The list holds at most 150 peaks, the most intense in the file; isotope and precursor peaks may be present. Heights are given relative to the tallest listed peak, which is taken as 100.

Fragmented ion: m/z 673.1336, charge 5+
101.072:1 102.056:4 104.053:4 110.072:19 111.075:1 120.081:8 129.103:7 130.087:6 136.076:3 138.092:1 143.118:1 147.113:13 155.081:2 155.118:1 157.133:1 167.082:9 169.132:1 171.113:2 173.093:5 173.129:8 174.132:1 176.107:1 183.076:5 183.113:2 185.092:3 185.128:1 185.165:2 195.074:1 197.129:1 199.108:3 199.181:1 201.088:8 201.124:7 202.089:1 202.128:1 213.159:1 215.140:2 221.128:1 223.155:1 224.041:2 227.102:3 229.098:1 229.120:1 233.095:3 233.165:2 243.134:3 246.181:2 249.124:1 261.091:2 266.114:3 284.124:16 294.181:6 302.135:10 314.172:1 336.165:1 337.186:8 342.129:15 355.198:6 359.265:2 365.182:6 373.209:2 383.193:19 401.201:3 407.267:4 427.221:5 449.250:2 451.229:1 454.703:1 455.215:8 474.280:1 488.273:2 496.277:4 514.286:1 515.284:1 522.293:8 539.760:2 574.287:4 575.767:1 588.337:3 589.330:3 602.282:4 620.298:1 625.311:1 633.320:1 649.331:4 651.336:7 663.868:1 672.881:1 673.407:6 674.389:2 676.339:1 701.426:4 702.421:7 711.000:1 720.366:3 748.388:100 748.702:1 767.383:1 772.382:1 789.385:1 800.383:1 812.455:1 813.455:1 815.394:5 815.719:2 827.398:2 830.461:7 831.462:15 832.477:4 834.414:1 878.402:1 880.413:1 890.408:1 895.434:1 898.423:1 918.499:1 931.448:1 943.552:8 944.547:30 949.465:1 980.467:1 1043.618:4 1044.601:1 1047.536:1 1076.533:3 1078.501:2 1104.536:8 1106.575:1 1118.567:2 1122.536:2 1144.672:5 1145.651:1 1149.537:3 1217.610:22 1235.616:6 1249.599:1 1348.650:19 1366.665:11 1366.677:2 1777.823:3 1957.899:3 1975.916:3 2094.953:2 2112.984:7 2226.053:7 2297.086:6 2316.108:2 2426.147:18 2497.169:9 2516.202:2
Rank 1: EMASHVDRPVIMPMSNPTHLAEAVPEDLFK (very likely, 90%)
Mods: none; Chemical formula: C147H233N39O45S3; Intensity explained: 59%; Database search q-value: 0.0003; Source protein: NAD-dependent malic enzyme 2 (maeA, P45868); Position in protein: 424-453; Taxon: Bacillus subtilis; Measured neutral mass: 3360.632 Da
Fragment ions:
ion	m/z
a1	102.056
immonium M	104.053
immonium H	110.072
immonium H 13C	111.075
immonium F	120.081
y1-H2O	129.103
y1-NH3	130.087
internal AV-CO	143.118
y1	147.113
internal LA-CO	157.133
internal PV-CO	169.132
internal AV	171.113
internal AE-CO	173.093
internal AE-H2O	183.076
internal LA	185.128
internal VI-CO	185.165
internal PV	197.129
internal PT	199.108
internal AE	201.088
internal DL-CO	201.124
internal DL-CO 13C	202.128
internal VI	213.159
internal PE	227.102
internal MP	229.098
internal DL	229.120
a2	233.095
b2	261.091
y2	294.181
internal LAE	314.172
internal PTH	336.165
internal PED	342.129
y3	407.267
internal PTHL	449.250
internal HLAE	451.229
b8-H2O^2	454.703
internal PEDL	455.215
y4	522.293
internal PEDLF	602.282
y5-H2O	633.320
internal PTHLAE	649.331
y5	651.336
b19^3	711.000
y6	748.388
b20^3	748.702
b21^3	772.382
b22^3	815.394
b16^2	898.423
y8	918.499
y9	1047.536
b10-H2O	1104.536
y10	1118.567
b10	1122.536
b21-NH3^2	1149.537
b11-H2O	1217.610
b11	1235.616
b12-H2O	1348.650
b12	1366.665
b16-H2O	1777.823
b18-H2O	1975.916
b19-H2O	2112.984
b20-H2O	2226.053
b21-H2O	2297.086
b22-H2O	2426.147
b23-H2O	2497.169

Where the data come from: The sample was obtained from Bacillus subtilis subsp. subtilis str. 168. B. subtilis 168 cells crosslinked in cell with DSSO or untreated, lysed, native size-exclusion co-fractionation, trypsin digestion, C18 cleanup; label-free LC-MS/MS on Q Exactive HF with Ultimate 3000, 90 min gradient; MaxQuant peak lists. Recorded for this sample: strain: 168. The protease used was trypsin.